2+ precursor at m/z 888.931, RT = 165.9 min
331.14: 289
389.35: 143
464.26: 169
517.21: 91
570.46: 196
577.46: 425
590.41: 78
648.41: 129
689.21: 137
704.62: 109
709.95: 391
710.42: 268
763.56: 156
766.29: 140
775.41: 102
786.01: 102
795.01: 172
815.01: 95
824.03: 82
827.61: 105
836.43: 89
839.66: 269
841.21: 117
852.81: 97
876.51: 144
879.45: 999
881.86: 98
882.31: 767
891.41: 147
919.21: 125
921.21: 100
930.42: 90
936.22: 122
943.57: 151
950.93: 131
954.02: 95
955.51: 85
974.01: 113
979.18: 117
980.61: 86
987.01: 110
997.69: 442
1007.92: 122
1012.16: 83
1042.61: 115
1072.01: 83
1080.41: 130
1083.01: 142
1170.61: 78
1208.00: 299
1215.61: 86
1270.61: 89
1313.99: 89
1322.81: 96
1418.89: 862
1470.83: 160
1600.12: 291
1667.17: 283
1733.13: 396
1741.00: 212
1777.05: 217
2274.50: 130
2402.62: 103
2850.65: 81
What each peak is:
y3 +EC[Carbamidomethyl]R: 464.26
y4 +L: 577.46
y5 +A: 648.41
y7 +YW: 997.69
y9 +PI: 1208.00
y11 +PN: 1418.89
y11^2: 709.95
y13^2 +GL: 795.01
b6: 570.46
b9 +PIY: 943.57
b12 +WAL: 1313.99
y7-NH3: 980.61
b8-NH3: 763.56
precursor-H2O^2: 879.45
Ranking:
1. MGGLPNPIYWALEC[Carbamidomethyl]R (0.99)
Molecular formula: C80H121N21O21S2 | Backbone bonds with an ion: 8 of 14 | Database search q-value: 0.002 | Species: Desulfonema limicola | Precursor neutral mass: 1775.847 Da | Order not shown by the fragments: M1-G2, G3-L4, P5-N6, P7-I8, E13-R15

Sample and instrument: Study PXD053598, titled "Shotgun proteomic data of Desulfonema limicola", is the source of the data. Organism: Desulfonema limicola str. Jadebusen. Enzymatic digestion was performed using trypsin. Instrument | Bruker Daltonics amaZon series. Fragment tolerance: 0.5 m/z.